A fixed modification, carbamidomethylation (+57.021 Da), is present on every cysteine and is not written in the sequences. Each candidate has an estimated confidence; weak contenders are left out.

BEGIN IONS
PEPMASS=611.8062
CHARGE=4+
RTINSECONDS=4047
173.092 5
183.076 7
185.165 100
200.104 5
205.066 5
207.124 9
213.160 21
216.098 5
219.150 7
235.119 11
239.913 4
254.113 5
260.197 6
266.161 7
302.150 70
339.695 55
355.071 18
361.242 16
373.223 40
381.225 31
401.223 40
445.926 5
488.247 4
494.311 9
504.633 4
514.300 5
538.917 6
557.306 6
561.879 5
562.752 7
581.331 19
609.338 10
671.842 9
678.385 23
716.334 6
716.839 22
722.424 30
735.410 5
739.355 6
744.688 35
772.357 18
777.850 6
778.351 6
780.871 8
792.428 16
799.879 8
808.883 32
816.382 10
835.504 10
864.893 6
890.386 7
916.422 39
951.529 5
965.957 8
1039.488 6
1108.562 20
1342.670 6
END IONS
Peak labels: 260.197 is y2 +IK | 361.242 is y3 +T | 581.331 is y5 +GY | 678.385 is y6 +P | 339.695 is y6(2+) | 735.410 is y7 +G | 792.428 is y8 +G | 1108.562 is y12 | 1342.670 is y14 +PH | 671.842 is y14(2+) | 808.883 is y17(2+) +GGC | 916.422 is y19(2+) +SQ | 965.957 is y20(2+) +V | 1039.488 is y21(2+) +F | 744.688 is y23(3+) +PG | 213.160 is b2 +VI | 514.300 is b5 +PGF | 799.879 is y17-H2O(2+) | 739.355 is b15-NH3(2+) | 185.165 is a2 | 207.124 is internal PH-CO | 216.098 is internal SQ | 235.119 is internal PH | 302.150 is internal PGF | 488.247 is internal PGFVS
Top candidate: VIPGFVSQGGCPHGTGTGGPGYTIK
How sure: 99%
Formula: C108H166N30O33S
Theoretical neutral mass: 2443.1954 Da
Precursor error: +0.1 ppm
Cleavages seen: 13 of 24
Neutral mass: 2443.196 Da

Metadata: Species listed for the study: Escherichia coli and Bacillus subtilis subsp. subtilis 6051-HGW. enzyme=trypsin. MS/MS on Q Exactive Plus, fragmentation by HCD.